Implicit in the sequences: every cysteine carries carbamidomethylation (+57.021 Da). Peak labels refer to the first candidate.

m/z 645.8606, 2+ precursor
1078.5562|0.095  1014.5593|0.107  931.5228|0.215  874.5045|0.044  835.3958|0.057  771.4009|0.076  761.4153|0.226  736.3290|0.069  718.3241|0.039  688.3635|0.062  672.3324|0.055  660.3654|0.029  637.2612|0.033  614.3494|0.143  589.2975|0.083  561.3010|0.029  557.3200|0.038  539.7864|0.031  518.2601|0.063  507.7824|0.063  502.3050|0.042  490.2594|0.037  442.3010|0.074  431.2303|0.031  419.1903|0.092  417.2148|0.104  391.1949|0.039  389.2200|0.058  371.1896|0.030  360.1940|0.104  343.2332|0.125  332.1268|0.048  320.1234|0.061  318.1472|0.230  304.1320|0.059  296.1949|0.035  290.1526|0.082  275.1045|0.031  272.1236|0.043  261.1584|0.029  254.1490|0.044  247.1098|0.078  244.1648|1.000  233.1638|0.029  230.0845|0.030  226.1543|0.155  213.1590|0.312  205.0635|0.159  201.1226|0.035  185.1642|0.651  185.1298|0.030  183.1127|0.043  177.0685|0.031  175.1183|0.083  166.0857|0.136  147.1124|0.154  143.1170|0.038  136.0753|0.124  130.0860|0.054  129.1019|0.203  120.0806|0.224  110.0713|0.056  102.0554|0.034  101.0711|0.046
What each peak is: 120.0806 (imm(F)); 129.1019 (y1-H2O); 130.0860 (y1-NH3); 147.1124 (y1); 177.0685 (M[Oxidation]G-CO internal); 185.1642 (a2); 205.0635 (M[Oxidation]G internal); 213.1590 (b2); 226.1543 (y2-H2O); 233.1638 (LF-CO internal); 244.1648 (y2); 247.1098 (VM[Oxidation] internal); 261.1584 (LF internal); 272.1236 (GDV internal); 296.1949 (b3-CH4SO); 304.1320 (VM[Oxidation]G internal); 318.1472 (M[Oxidation]GL internal); 320.1234 (FGD internal); 343.2332 (y3); 360.1940 (b3); 371.1896 (GDVV internal); 389.2200 (a4); 417.2148 (b4); 419.1903 (FGDV internal); 442.3010 (y4); 507.7824 (y10-CH4SO++); 539.7864 (y10++); 614.3494 (y6); 761.4153 (y7); 874.5045 (y8); 931.5228 (y9); 1014.5593 (y10-CH4SO); 1078.5562 (y10)
Call: IVM[Oxidation]GLFGDVVPK, probability 0.99
Calculated monoisotopic mass: 1289.7053 Da
Precursor mass error: +1.0 ppm
Share of listed intensity explained: 75%
Cleavages seen: 9 of 11
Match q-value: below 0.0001
Order not fixed by the main ion series: I1-V2, G7-D8

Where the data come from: The analysed material came from Phaeodactylum tricornutum. The protein sample was treated with trypsin for digestion. Analysis was carried out on Q Exactive Plus.